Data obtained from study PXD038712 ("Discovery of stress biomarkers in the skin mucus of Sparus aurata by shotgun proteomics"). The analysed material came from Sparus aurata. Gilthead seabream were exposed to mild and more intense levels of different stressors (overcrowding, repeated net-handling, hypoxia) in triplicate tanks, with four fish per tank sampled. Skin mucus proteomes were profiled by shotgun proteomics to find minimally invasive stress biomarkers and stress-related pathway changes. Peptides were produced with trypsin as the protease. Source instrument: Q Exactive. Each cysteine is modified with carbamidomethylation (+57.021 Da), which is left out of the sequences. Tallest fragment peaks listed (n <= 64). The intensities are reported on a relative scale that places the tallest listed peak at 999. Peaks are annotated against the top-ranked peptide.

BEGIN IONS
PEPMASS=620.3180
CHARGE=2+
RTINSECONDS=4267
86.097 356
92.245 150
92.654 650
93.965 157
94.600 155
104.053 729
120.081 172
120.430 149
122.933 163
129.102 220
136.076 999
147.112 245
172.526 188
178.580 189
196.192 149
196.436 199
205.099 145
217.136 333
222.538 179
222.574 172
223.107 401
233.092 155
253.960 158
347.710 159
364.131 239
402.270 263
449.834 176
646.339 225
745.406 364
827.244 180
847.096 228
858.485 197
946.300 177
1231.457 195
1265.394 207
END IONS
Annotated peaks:
86.097 immonium L/I
104.053 immonium M
129.102 y1-H2O
136.076 immonium Y
147.112 y1
223.107 a2
233.092 b2-H2O
364.131 b3-H2O
402.270 y4
646.339 y6
745.406 y7
858.485 y8
Candidates, best first:
#1 YSMLVEDGVVK | almost certain, 99%
Elemental formula: C55H90N12O18S | Intensity explained: 49% | Bonds covered: 5 of 10 | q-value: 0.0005 | Source protein: Peroxiredoxin-5 (PRDX5, G0T336) | Position in protein: 157-167 | Protein's organism: Sparus aurata | Observed mass: 1238.621 Da | Residues whose order the peaks leave open: Y1-M3, E6-D7, G8-V10